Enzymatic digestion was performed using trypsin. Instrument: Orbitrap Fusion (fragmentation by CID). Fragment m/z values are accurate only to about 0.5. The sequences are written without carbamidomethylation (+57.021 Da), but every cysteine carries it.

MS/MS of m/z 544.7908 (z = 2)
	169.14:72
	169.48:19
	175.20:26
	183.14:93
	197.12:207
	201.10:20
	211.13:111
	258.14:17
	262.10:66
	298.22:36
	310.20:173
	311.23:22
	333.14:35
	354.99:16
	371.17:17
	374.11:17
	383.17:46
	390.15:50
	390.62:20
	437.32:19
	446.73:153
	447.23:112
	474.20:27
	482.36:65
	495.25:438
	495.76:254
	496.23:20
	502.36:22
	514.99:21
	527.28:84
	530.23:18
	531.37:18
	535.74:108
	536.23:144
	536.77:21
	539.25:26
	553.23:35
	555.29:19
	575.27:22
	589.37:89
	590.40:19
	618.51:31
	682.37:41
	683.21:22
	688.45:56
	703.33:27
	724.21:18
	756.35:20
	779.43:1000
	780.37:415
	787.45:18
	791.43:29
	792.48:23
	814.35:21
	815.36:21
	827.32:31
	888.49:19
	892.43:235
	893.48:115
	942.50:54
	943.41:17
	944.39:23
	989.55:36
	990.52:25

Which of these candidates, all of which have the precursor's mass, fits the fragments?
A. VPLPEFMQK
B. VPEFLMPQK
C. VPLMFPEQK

Final answer: A, VPLPEFMQK. Match counts for b and y ions: 13 for A, 7 for B and 10 for C.

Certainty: 0.99
Fragment ions:
| m/z | ion |
|---|---|
| 553.23 | y4 |
| 682.37 | y5 |
| 779.43 | y6 |
| 892.43 | y7 |
| 446.73 | y7(2+) |
| 989.55 | y8 |
| 495.25 | y8(2+) |
| 197.12 | b2 |
| 310.20 | b3 |
| 814.35 | b7 |
| 942.50 | b8 |
| 169.14 | a2 |
| 535.74 | precursor-H2O(2+) |
| 683.21 | y5 isotope |
| 780.37 | y6 isotope |
| 893.48 | y7 isotope |
| 943.41 | b8 isotope |
| 990.52 | y8 isotope |